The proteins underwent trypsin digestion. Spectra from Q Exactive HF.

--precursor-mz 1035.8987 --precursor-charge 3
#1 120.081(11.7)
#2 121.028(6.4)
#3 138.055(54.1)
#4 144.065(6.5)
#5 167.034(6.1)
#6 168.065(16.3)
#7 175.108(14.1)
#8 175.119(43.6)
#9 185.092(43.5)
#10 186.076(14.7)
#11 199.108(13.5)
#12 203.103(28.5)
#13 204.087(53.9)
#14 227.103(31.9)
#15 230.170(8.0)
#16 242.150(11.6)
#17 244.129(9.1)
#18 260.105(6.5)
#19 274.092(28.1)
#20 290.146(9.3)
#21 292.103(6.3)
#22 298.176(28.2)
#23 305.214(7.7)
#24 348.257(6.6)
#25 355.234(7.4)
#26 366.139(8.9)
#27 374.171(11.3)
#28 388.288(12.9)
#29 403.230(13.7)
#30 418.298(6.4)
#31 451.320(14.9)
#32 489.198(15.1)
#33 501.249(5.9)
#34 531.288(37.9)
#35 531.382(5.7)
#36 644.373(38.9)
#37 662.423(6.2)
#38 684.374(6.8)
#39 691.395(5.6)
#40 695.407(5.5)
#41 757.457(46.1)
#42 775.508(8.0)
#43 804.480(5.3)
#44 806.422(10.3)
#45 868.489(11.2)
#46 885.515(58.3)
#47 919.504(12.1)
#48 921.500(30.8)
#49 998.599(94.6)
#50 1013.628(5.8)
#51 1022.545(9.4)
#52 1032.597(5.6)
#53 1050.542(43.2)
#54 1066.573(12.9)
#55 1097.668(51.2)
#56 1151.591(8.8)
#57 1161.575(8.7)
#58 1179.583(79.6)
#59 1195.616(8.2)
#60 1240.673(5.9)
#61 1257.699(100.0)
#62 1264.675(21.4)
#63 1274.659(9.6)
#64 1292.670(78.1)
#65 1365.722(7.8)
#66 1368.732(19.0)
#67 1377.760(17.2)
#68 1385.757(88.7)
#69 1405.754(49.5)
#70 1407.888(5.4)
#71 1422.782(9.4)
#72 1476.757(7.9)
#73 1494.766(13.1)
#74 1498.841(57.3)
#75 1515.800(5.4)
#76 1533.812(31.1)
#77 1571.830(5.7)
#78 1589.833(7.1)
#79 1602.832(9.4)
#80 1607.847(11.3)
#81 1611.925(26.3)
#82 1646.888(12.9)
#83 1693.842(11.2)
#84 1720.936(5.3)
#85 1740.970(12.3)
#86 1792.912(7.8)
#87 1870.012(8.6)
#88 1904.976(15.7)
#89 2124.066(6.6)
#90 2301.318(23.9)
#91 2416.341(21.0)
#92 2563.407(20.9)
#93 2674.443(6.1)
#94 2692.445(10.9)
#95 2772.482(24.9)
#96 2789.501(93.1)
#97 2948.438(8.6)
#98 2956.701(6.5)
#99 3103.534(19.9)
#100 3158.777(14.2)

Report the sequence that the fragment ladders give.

Given a precursor m/z of 1035.8987 and a charge of 3+, the neutral mass equals 3104.674 Da.

Stepping through the y ions from the C-terminus, beginning from water plus a proton (19.018):
y1 175.119: +156.101 = R
y2 290.146: +115.027 = D
y3 403.230: +113.084 = L/I
y4 531.288: +128.058 = Q
y5 644.373: +113.085 = L/I
y6 757.457: +113.084 = L/I
y7 885.515: +128.058 = Q
y8 998.599: +113.084 = L/I
y9 1097.668: +99.069 = V
y10 1257.699: +160.031 = C(+57.02)
y11 1385.757: +128.058 = Q
y12 1498.841: +113.084 = L/I
y13 1611.925: +113.084 = L/I
y14 1740.970: +129.045 = E
y15 1870.012: +129.042 = E
Remainder from the last y ion to MH+: 1235.67 = residues left unassigned

The b ions, taken from the N-terminus, build up from a proton (1.007):
b2 203.103: +202.096 = perhaps A + M, or T + T (order unknown)
b? 1365.722: +1162.619 = residues left unassigned
b? 1494.766: +129.044 = E
b? 1607.847: +113.081 = L/I
b? 1720.936: +113.089 = L/I

Given the precursor mass, the b ion at 203.103 and the y ion at 1870.012 break bonds that are 1033.57 apart: residues left unassigned

What the steps support is <202.096><1033.57>EELLQC(cam)VLQLLQLDR; they leave the rest open. I and L are not distinguished.

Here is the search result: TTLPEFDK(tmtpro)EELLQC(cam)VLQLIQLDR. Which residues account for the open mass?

- TT: calculated 202.095, observed 202.096
- LPEFDK(tmtpro): calculated 1033.577, observed 1033.57
Its calculated mass is 3104.675 Da, and the precursor gives 3104.674.

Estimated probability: 99%
Explained peaks: y1 = 175.119, y2 = 290.146, y3 = 403.230, y4 = 531.288, y5 = 644.373, y6 = 757.457, y7 = 885.515, y8 = 998.599, y9 = 1097.668, y10 = 1257.699, y11 = 1385.757, y12 = 1498.841, y13 = 1611.925, y14 = 1740.970, y15 = 1870.012, b2 = 203.103, b9 = 1365.722, b10 = 1494.766, b11 = 1607.847, b12 = 1720.936, y7-NH3 = 868.489, y10-NH3 = 1240.673, y11-NH3 = 1368.732, y11-H2O^2 = 684.374, y20-H2O = 2772.482, b2-H2O = 185.092, b3-H2O = 298.176, b10-H2O = 1476.757, b11-H2O = 1589.833, a2 = 175.108, internal-PE-CO = 199.108, internal-PE = 227.103, internal-LQ = 242.150, internal-C(cam)V = 260.105, internal-LLQ = 355.234, internal-PEF = 374.171, internal-PEFD = 489.198, internal-LQC(cam)V = 501.249, internal-K(tmtpro)EE = 691.395, internal-FDK(tmtpro) = 695.407, internal-K(tmtpro)EEL = 804.480, internal-DK(tmtpro)EE = 806.422, internal-PEFDK(tmtpro) = 921.500, internal-PEFDK(tmtpro)E = 1050.542, immonium F = 120.081, intact tag = 305.214